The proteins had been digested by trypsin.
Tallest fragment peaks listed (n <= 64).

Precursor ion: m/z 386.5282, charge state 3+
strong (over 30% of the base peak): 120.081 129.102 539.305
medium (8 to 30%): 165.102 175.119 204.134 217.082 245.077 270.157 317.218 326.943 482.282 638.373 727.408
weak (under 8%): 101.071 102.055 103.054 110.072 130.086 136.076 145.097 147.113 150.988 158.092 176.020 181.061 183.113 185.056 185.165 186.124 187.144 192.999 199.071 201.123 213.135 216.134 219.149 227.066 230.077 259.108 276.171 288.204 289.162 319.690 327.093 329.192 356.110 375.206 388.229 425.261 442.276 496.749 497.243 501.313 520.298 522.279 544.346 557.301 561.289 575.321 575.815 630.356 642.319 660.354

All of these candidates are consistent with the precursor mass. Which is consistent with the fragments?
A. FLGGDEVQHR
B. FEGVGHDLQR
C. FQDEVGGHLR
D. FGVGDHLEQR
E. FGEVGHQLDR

C, namely FQDEVGGHLR.

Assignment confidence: near certain
Peak identities:
Imm-Q	101.07
Imm-E	102.06
Imm-H	110.07
Imm-F	120.08
y1-NH3	158.09
y1	175.12
y3++	213.14
int. DE-CO	217.08
int. DE-H2O	227.07
int. DE	245.08
b2-NH3	259.11
y5++	270.16
y2	288.20
y6++	319.69
y7-H2O++	375.21
y3	425.26
y4	482.28
y9-H2O++	496.75
y9-NH3++	497.24
y5-NH3	522.28
y5	539.31
y6	638.37